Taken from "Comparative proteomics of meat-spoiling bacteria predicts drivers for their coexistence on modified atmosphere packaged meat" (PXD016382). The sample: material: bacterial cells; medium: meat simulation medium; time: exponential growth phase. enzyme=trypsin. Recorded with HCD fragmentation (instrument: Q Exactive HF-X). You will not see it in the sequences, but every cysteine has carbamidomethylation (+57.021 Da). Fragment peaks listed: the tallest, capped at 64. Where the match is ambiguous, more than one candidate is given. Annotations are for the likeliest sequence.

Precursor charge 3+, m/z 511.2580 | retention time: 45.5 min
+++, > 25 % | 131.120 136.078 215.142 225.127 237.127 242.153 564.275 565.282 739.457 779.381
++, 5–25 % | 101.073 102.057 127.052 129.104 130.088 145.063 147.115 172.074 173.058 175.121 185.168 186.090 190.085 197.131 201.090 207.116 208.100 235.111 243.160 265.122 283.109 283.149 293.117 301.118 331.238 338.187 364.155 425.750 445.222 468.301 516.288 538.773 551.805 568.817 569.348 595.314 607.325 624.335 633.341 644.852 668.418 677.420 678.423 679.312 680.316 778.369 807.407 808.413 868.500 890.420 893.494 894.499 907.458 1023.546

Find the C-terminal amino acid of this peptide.
Lysine, i.e. K.

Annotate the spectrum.
147.115: y1+ +K, 331.238: y3+ +AL, 468.301: y4+ +H, 569.348: y5+ +T, 668.418: y6+ +V, 739.457: y7+ +A, 868.500: y8+ +E, 516.288: y9++ +Y, 551.805: y10++ +A, 173.058: b2+ +DG, 301.118: b3+ +Q, 129.104: y1-H2O+, 130.088: y1-NH3+, 425.750: y8-H2O++, 607.325: y11-H2O++, 283.109: b3-H2O+, 145.063: a2+, 338.187: int. VTH, 364.155: int. EAY, 101.073: imm(Q), 102.057: imm(E), 136.078: imm(Y)

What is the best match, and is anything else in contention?
DGQEAYEAVTHALK [0.99]